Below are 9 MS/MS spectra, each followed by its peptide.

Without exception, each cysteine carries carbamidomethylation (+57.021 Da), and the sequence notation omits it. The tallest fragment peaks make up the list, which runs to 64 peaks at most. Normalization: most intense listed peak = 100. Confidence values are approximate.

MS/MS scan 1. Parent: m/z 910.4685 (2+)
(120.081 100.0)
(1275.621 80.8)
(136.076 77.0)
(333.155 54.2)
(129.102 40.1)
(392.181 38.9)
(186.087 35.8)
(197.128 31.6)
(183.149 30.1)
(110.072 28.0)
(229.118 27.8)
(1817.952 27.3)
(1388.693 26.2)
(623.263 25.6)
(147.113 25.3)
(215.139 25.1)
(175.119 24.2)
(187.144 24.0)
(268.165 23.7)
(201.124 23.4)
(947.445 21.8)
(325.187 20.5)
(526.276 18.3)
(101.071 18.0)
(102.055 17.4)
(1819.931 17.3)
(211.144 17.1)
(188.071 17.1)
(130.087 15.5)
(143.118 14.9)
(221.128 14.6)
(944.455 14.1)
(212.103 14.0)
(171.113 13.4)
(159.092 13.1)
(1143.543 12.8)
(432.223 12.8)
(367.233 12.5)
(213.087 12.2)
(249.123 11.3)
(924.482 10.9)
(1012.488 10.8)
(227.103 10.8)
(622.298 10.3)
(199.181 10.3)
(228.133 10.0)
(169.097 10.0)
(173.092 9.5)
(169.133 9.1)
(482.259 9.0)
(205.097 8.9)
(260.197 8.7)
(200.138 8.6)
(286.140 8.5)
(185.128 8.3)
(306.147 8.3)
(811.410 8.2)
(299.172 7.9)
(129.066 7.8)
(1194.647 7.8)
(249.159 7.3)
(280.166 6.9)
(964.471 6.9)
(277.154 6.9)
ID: ANFVLPDVGEFLDEVR 90%
Mods: none
Fragment matches: imm E = 102.055, imm F = 120.081, y1+ = 175.119, b2+ = 186.087, internal VGE = 286.140, b3+ = 333.155, b4+ = 432.223, y8-NH3+ = 947.445, y8+ = 964.471, y11+ = 1275.621, y12+ = 1388.693, precursor+ = 1819.931

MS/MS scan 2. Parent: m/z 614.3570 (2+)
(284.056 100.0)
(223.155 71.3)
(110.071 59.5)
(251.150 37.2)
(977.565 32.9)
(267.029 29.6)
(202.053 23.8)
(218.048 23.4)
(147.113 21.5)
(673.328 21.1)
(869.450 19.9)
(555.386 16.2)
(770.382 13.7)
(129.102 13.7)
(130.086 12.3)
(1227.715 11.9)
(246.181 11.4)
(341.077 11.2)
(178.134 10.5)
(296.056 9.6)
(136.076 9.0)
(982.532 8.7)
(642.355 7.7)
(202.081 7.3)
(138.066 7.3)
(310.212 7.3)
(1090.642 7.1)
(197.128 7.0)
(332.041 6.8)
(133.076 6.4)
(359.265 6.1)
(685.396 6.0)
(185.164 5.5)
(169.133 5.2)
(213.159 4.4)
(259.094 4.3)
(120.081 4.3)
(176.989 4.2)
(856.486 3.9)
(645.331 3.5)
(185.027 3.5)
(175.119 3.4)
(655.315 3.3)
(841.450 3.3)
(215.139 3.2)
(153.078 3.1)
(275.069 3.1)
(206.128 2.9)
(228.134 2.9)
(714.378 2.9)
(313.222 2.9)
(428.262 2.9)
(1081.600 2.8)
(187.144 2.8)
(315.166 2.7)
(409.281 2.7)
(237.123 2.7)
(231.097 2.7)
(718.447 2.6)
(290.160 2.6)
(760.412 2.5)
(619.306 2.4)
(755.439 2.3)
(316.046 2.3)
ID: HIGTTYPVLVK 99%
Mods: none
Fragment matches: imm H = 110.071, y1-H2O+ = 129.102, y1-NH3+ = 130.086, imm Y = 136.076, y1+ = 147.113, internal PV-CO = 169.133, internal VL-CO = 185.164, internal PV = 197.128, internal VL = 213.159, a2+ = 223.155, y2+ = 246.181, b2+ = 251.150, b3-H2O+ = 290.160, internal PVL = 310.212, y3+ = 359.265, internal PVLV = 409.281, y5+ = 555.386, a6+ = 645.331, b6-H2O+ = 655.315, b6+ = 673.328, y6+ = 718.447, b7+ = 770.382, a8+ = 841.450, b8+ = 869.450, y9+ = 977.565, b9+ = 982.532, b10+ = 1081.600, y10+ = 1090.642, precursor+ = 1227.715

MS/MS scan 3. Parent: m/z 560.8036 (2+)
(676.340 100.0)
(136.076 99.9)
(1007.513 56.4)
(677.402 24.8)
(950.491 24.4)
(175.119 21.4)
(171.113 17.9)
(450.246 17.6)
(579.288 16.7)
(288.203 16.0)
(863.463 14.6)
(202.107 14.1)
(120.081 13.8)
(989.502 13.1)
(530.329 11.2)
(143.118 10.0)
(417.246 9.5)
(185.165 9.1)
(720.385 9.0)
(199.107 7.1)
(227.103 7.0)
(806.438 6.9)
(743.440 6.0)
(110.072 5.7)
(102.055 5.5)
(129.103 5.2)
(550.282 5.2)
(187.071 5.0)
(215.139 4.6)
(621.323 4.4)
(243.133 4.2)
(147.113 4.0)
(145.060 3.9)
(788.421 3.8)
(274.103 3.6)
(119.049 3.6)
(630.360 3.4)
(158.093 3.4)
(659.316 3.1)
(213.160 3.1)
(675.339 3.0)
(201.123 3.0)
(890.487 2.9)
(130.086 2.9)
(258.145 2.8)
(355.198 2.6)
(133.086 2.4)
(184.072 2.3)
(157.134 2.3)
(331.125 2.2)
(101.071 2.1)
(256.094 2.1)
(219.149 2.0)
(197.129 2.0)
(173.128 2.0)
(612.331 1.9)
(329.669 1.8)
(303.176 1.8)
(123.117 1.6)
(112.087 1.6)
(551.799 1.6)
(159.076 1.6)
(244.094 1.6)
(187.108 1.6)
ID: IGSGEFLELR 99%
Mods: none
Fragment matches: imm E = 102.055, imm R-NH3 = 112.087, imm F = 120.081, a2+ = 143.118, y1-NH3+ = 158.093, b2+ = 171.113, y1+ = 175.119, internal SGE-H2O = 256.094, b3+ = 258.145, internal SGE = 274.103, y2+ = 288.203, internal GSGE = 331.125, y3+ = 417.246, y4+ = 530.329, precursor-H2O++ = 551.799, y5+ = 677.402, y6-H2O+ = 788.421, y6+ = 806.438, y7+ = 863.463, y8+ = 950.491, y9-H2O+ = 989.502, y9+ = 1007.513

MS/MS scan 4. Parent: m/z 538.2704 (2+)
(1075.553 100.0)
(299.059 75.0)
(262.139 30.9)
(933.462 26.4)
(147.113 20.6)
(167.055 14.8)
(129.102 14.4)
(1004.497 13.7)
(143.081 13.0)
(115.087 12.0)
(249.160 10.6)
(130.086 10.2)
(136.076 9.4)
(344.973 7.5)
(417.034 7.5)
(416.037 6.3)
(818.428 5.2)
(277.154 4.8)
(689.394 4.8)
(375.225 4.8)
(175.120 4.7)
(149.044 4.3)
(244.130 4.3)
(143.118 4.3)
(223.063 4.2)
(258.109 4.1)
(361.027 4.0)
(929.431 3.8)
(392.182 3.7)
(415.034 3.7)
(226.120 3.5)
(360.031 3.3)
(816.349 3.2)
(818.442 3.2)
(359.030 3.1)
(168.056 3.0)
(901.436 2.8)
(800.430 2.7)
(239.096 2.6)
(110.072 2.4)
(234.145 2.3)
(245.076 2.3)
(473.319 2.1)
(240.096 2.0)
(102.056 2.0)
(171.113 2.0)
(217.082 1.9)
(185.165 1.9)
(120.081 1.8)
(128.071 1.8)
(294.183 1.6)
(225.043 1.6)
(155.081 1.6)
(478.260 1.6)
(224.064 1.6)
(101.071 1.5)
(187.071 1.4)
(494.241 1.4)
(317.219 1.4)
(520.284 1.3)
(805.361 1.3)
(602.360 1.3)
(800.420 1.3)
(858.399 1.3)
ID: AADESERGIK 99%
Mods: none
Fragment matches: imm E = 102.056, a2+ = 115.087, y1-H2O+ = 129.102, y1-NH3+ = 130.086, b2+ = 143.081, y1+ = 147.113, b3-H2O+ = 240.096, b3+ = 258.109, y3+ = 317.219, y4+ = 473.319, y9-NH3++ = 494.241, y5+ = 602.360, y6+ = 689.394, y7-H2O+ = 800.430, b8+ = 816.349, y7+ = 818.442, a9+ = 901.436, b9+ = 929.431, y8+ = 933.462, y9+ = 1004.497

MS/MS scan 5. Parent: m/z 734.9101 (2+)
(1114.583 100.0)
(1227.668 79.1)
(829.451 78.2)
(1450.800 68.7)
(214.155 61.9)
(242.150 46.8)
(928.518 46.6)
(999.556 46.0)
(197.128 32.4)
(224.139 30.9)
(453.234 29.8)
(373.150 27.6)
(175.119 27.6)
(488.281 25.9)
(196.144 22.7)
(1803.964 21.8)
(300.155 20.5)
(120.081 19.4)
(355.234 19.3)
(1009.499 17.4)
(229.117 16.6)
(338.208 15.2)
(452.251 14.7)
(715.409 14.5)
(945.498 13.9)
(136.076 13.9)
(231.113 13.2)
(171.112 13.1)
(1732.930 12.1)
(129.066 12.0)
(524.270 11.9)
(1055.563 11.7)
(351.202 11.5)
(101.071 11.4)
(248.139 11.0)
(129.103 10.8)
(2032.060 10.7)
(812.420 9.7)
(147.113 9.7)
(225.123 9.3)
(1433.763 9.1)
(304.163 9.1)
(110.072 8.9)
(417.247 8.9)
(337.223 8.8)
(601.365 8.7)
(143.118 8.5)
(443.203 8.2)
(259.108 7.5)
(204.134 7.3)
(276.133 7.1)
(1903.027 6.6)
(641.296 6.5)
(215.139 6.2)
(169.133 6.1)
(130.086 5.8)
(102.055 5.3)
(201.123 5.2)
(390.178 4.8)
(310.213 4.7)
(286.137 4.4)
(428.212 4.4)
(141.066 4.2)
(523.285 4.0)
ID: QLIDAVNNIALER 99%
Mods: none
Fragment matches: a1+ = 101.071, imm E = 102.055, internal AV-CO = 143.118, internal AV = 171.112, y1+ = 175.119, internal ID-CO = 201.123, a2+ = 214.155, b2-H2O+ = 224.139, b2-NH3+ = 225.123, internal ID = 229.117, b2+ = 242.150, internal IDA = 300.155, y2+ = 304.163, b3-H2O+ = 337.223, b3-NH3+ = 338.208, b3+ = 355.234, y3+ = 417.247, b4-H2O+ = 452.251, b4-NH3+ = 453.234, y4+ = 488.281, b5-H2O+ = 523.285, b5-NH3+ = 524.270, y5+ = 601.365, y6+ = 715.409, y7-NH3+ = 812.420, y7+ = 829.451, y8+ = 928.518, y9+ = 999.556, y10+ = 1114.583, y11+ = 1227.668

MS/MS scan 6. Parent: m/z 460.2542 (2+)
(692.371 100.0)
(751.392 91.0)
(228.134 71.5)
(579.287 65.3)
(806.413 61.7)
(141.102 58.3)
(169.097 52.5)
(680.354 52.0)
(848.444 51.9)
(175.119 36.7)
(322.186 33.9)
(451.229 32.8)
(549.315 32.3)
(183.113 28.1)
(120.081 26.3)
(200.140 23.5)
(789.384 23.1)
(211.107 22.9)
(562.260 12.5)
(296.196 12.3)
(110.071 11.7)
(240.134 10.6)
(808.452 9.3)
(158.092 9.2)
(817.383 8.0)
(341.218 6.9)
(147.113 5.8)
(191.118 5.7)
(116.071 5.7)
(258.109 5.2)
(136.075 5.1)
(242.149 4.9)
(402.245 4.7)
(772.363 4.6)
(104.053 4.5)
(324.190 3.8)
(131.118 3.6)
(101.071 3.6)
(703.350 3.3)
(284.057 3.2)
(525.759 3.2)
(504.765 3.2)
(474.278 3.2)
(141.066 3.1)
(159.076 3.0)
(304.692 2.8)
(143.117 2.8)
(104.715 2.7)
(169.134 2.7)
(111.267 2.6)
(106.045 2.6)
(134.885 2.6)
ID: LNLQEFR 99%
Mods: none
Fragment matches: imm Q = 101.071, imm F = 120.081, y1-NH3+ = 158.092, y1+ = 175.119, a2+ = 200.140, b2-NH3+ = 211.107, b2+ = 228.134, internal LQ = 242.149, internal QE = 258.109, y2+ = 322.186, b3-NH3+ = 324.190, b3+ = 341.218, y3+ = 451.229, y4-NH3+ = 562.260, y4+ = 579.287, y5+ = 692.371, y6-NH3+ = 789.384, y6+ = 806.413

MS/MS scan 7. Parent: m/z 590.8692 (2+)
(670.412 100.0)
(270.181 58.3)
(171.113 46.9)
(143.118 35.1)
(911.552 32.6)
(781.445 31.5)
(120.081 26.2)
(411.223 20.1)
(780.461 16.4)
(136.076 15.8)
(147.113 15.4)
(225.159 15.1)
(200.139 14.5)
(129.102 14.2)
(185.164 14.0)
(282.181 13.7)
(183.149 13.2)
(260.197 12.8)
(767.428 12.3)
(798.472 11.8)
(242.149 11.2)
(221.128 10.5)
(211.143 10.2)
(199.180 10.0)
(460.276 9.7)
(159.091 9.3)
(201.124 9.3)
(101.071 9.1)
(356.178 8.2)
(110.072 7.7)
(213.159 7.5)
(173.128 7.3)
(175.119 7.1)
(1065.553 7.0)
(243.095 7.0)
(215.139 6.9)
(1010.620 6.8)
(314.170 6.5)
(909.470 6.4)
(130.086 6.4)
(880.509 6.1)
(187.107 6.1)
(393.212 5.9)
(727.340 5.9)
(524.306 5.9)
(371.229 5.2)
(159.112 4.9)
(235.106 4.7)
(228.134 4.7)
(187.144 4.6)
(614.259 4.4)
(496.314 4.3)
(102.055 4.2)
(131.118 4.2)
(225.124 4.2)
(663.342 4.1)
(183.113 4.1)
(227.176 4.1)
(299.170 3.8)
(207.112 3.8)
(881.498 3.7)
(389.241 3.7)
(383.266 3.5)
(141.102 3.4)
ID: GLVLQPLAELK 99%
Mods: none
Fragment matches: imm Q = 101.071, imm E = 102.055, y1-H2O+ = 129.102, y1-NH3+ = 130.086, a2+ = 143.118, y1+ = 147.113, b2+ = 171.113, internal PL-CO = 183.149, internal LV-CO = 185.164, internal PL = 211.143, internal LV = 213.159, internal LQ = 242.149, y2+ = 260.197, b3+ = 270.181, internal PLA = 282.181, internal LAE = 314.170, y3-H2O+ = 371.229, b4+ = 383.266, y3+ = 389.241, internal PLAE = 411.223, y4+ = 460.276, internal PLAEL = 524.306, y6+ = 670.412, y7-H2O+ = 780.461, y7-NH3+ = 781.445, y7+ = 798.472, y8+ = 911.552, y9+ = 1010.620

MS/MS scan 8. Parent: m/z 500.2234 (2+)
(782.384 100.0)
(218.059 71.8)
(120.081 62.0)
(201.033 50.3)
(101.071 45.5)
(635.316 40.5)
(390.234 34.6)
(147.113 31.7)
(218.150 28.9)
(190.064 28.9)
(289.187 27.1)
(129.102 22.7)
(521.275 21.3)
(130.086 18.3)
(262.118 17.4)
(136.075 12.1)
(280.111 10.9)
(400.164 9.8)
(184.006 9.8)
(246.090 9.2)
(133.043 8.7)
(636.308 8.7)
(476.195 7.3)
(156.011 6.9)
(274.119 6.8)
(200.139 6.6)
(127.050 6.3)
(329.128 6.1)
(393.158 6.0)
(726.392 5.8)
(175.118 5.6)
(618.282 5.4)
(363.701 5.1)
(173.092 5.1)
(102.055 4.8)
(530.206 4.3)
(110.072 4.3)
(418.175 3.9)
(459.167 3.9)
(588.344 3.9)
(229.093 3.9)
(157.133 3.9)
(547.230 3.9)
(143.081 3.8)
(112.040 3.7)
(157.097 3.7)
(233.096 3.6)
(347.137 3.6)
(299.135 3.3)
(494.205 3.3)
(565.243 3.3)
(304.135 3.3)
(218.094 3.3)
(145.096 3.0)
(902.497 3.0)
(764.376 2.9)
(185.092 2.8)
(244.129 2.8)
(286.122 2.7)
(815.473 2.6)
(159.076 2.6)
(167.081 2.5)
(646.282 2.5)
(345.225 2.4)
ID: GCFNMTAAK 99%
Mods: only the fixed ones
Fragment matches: imm F = 120.081, y1-H2O+ = 129.102, y1-NH3+ = 130.086, imm C(cam) = 133.043, internal AA = 143.081, internal TA-CO = 145.096, y1+ = 147.113, internal TA = 173.092, a2+ = 190.064, y2-H2O+ = 200.139, b2+ = 218.059, internal NM-CO = 218.094, y2+ = 218.150, internal MT = 233.096, internal TAA = 244.129, internal NM = 246.090, internal FN = 262.118, y3+ = 289.187, internal NMT-H2O = 329.128, internal NMT = 347.137, y4+ = 390.234, internal FNM = 393.158, internal NMTA = 418.175, internal FNMT = 494.205, y5+ = 521.275, y6+ = 635.316, y7-H2O+ = 764.376, y7+ = 782.384

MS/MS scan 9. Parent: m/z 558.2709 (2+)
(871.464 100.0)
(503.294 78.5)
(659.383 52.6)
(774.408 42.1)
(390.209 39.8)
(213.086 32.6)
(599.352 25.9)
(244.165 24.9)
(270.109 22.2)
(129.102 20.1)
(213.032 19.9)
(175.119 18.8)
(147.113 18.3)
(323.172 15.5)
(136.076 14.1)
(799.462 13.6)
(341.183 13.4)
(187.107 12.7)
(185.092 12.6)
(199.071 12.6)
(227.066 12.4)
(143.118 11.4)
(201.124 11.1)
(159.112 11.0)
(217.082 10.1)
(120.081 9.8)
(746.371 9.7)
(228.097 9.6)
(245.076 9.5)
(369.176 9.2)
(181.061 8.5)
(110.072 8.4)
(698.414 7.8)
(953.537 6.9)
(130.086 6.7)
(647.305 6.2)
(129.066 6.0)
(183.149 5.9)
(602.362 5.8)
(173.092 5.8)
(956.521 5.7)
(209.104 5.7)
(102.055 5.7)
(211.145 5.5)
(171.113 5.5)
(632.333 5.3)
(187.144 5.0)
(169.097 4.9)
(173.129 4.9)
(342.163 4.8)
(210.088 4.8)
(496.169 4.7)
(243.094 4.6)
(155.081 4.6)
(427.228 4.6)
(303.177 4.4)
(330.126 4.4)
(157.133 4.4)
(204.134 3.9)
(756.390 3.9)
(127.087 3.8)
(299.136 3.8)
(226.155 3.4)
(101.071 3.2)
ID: EDPDGVISQR 99%
Mods: none
Fragment matches: imm Q = 101.071, a1+ = 102.055, internal IS-CO = 173.129, y1+ = 175.119, internal DP-CO = 185.092, internal IS = 201.124, internal DP = 213.086, a2+ = 217.082, b2-H2O+ = 227.066, b2+ = 245.076, internal PDG = 270.109, y2+ = 303.177, internal PDGV = 369.176, y3+ = 390.209, y8-H2O++ = 427.228, b5-H2O+ = 496.169, y4+ = 503.294, y5+ = 602.362, y6+ = 659.383, y7+ = 774.408, y8+ = 871.464

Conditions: Sample species: Danio rerio. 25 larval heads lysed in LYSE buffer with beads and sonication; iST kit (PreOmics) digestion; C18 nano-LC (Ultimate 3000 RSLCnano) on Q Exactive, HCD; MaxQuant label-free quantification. Enzyme: trypsin. Acquired on Q Exactive. Fragment peaks have been charge-reduced to 1+ wherever their charge could be determined.